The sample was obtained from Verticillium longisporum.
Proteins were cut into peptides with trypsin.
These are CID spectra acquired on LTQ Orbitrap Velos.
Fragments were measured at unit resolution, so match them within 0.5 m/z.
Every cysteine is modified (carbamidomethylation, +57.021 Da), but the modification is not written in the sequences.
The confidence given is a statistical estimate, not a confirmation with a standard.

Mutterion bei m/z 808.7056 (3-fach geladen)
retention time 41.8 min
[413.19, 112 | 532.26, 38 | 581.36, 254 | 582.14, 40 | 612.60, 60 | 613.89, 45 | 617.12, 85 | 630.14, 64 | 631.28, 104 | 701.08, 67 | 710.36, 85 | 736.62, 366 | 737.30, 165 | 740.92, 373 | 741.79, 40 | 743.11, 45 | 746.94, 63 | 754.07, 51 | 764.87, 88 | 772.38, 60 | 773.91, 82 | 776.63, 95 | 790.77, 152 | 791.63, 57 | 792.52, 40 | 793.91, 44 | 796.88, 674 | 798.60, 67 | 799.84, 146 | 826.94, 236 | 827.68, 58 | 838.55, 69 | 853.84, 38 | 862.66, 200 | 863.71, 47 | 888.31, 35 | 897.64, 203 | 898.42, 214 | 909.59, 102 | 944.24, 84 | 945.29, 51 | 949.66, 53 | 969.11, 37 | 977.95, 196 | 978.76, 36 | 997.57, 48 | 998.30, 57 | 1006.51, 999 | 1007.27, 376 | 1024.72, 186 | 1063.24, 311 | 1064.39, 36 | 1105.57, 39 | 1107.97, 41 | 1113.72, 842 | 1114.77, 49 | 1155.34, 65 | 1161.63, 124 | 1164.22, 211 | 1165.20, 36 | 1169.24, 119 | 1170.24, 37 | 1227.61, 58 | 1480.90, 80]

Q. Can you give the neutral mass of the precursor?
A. 2423.095 Da, i.e. (m/z − 1.00728) × 3.

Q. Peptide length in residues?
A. Residue count: 22.

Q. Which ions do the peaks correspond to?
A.
710.36: y5
838.55: y6
909.59: y7
1024.72: y8
1161.63: y9
581.36: y9^2+
631.28: y10^2+
1480.90: y12
740.92: y12^2+
798.60: y13^2+
826.94: y14^2+
862.66: y15^2+
977.95: y17^2+
1006.51: y18^2+
1063.24: y19^2+
1113.72: y20^2+
1164.22: y21^2+
776.63: y21^3+
413.19: b4
772.38: b8
944.24: b10
701.08: b14^2+
793.91: b16^2+
969.11: y17-H2O^2+
997.57: y18-H2O^2+
945.29: b10 isotope

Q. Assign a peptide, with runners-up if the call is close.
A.
1. PTTLGCAAGDGYVHDAQCLVYR	0.99

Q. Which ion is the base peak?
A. Identity of m/z 1006.51: y18^2+ - the last 18 residues (GCAAGDGYVHDAQCLVYR), charge 2+.

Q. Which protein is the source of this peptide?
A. Regulatory P domain-containing protein (BN1723_002816, A0A0G4LI31), residues 359 to 380 (not unique: other genes encoding it, 3).